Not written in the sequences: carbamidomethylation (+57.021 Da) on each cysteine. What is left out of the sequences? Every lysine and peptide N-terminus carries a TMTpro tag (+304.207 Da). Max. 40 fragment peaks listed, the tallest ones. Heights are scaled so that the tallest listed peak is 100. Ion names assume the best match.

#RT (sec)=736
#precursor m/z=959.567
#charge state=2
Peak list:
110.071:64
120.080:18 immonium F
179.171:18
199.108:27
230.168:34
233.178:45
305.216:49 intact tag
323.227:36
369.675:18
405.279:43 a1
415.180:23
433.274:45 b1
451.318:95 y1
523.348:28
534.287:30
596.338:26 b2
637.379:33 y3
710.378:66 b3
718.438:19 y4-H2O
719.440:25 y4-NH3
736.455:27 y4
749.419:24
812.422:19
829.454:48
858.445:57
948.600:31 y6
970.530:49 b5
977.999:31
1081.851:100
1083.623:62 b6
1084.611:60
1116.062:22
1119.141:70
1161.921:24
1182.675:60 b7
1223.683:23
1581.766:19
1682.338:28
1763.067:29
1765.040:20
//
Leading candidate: QYNFILVVGEK [very high]
Mods: only the fixed ones
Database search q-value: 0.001
Cleavage: one end was not made by the enzyme

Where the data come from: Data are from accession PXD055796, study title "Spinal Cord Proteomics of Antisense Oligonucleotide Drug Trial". The sample material stems from Homo sapiens. enzyme=trypsin. Fragmentation by HCD; spectra measured on Orbitrap Astral.